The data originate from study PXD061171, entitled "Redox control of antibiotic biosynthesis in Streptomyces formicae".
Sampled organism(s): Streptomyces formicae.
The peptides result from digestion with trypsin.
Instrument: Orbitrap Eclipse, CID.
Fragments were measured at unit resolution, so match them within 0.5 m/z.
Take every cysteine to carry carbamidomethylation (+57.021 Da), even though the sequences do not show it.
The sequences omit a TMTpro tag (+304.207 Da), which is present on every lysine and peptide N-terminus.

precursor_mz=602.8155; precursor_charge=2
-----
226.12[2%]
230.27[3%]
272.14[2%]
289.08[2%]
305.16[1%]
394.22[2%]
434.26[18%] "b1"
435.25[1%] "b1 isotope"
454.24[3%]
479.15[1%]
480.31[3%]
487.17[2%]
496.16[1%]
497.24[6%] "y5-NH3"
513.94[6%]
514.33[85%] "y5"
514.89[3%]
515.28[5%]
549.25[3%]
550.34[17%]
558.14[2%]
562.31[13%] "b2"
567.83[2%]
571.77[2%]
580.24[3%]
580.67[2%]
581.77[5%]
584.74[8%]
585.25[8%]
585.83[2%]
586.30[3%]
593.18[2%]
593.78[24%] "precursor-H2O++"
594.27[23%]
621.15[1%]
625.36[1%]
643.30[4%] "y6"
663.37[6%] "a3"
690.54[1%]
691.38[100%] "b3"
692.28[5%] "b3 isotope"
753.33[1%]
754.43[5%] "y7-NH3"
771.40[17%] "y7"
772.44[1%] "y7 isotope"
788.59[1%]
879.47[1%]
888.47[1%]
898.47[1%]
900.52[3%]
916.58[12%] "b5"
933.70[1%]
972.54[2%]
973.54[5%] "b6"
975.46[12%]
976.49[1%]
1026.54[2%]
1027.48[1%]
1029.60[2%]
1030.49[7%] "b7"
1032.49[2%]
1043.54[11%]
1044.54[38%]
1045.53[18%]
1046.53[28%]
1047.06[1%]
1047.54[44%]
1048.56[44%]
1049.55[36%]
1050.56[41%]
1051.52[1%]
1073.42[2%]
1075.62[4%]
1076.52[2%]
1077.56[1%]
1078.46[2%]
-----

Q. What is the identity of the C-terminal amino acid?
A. R = arginine.

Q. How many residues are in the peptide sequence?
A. The peptide is 8 residues long.

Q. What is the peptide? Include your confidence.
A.
1. EQEPQGGR | firm

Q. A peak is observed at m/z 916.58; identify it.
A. The peak at m/z 916.58 is b5: the first 5 residues (EQEPQ), charge 1+.

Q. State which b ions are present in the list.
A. b1, b2, b3, b5, b6 and b7.